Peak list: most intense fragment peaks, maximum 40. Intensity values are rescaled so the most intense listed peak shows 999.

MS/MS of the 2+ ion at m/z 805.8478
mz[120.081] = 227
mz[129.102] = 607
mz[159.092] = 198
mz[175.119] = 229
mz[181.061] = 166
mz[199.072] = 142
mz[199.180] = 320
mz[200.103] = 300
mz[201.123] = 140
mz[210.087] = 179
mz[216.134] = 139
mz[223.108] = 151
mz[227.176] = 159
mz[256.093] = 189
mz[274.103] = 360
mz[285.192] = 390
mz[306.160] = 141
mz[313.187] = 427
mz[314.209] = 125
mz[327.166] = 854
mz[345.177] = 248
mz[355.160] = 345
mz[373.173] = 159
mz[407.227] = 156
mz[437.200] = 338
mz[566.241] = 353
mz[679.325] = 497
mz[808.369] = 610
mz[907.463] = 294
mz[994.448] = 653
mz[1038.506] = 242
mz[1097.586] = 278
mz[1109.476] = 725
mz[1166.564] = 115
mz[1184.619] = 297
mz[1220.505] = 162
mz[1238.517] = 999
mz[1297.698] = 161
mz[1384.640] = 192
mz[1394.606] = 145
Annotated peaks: 175.119 = y1 +R, 306.160 = y2 +M, 437.200 = y3 +M, 566.241 = y4 +E, 679.325 = y5 +L, 808.369 = y6 +E, 994.448 = y7 +W, 1109.476 = y8 +D, 1238.517 = y9 +E, 1394.606 = y11 +GV, 274.103 = b3 +ESG, 373.173 = b4 +V, 1220.505 = y9-H2O, 199.072 = b2-H2O, 256.093 = b3-H2O, 355.160 = b4-H2O, 345.177 = a4, 159.092 = immonium W
Top hit: ESGVEDWELEMMR
Est. probability: 99%
Modifications: none | Elemental formula: C67H103N17O25S2 | Monoisotopic mass: 1609.6752 Da | Matched intensity: 52% | Bond coverage: 11 of 12 | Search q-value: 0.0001 | Species: Psylliodes chrysocephalus | Order taken from the database: E1-S2
Probable second peptide in the scan: IISMQMGGDLGAVYR (2+), giving 227.176 = b2, 314.209 = b3, 907.463 = y9, 1038.506 = y10, 1166.564 = y11, 1384.640 = y13

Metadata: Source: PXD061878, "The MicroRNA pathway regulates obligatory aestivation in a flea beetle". The sample material stems from Psylliodes chrysocephalus. Sample conditions: material: whole body, adult females (pool of 4). Proteolysis: trypsin. The fragmentation method was HCD, and the measurements were made on Q Exactive.